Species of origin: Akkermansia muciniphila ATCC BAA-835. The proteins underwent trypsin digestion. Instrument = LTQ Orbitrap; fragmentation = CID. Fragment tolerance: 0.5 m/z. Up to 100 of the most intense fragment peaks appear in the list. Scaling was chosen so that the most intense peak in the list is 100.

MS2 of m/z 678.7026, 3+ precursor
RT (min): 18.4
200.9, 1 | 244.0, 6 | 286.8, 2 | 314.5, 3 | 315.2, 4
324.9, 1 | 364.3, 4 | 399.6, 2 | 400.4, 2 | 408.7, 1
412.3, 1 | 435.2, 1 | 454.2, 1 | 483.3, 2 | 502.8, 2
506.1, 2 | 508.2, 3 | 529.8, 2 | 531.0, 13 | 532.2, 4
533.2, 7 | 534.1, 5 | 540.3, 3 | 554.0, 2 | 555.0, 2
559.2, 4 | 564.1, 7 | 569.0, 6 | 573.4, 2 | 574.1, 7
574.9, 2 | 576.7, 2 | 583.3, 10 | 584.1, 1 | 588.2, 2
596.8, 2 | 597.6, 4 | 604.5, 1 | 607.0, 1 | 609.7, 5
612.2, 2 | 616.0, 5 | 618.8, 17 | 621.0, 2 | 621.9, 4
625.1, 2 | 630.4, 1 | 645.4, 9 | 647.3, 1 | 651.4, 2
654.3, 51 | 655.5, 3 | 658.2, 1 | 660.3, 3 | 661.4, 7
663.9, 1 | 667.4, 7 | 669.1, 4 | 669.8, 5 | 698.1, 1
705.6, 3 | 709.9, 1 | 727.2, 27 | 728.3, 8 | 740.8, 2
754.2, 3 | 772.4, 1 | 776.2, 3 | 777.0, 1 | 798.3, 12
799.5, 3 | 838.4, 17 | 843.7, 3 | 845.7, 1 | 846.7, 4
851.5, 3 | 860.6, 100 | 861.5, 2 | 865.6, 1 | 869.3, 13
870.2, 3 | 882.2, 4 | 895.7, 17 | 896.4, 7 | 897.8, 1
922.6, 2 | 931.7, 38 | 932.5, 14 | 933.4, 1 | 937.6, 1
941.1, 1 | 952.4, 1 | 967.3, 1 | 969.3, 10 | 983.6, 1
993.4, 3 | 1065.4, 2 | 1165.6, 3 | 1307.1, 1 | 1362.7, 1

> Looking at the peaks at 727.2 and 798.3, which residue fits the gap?
The two peaks differ by 71.1; this matches alanine (A), residue mass 71.0.

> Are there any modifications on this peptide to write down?
No, none.

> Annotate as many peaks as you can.
y8²⁺ (399.6); y11²⁺ (533.2); b7 (554.0); y12²⁺ (576.7); b13²⁺ (583.3); y6-H2O (612.2); b14²⁺ (618.8); b8 (625.1); b15-H2O²⁺ (645.4); b15²⁺ (654.3); y7 (727.2); y7 M+1 (728.3); b9 (754.2); y16²⁺ (776.2); y8 (798.3); y8 M+1 (799.5); y18²⁺ (860.6); y9 (869.3); y9 M+1 (870.2); b20²⁺ or y19²⁺ (895.7); y20²⁺ (931.7); b11 (969.3); y11 (1065.4); b13 (1165.6)

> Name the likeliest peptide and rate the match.
TAAAPAAAEKSPVAAPESAVPK
Estimated confidence: 0.99
Other contenders: none close

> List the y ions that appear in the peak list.
y7, y8, y9, y11, y12, y16, y18 and y20.

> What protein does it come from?
Uncharacterized protein (Amuc_0126, B2ULS6), residues 219 to 240.

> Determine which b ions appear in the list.
b7, b8, b9, b11, b13, b14 and b15.

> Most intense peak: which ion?
The identity of the m/z 860.6 peak is y18²⁺: the last 18 residues (PAAAEKSPVAAPESAVPK), charge 2+.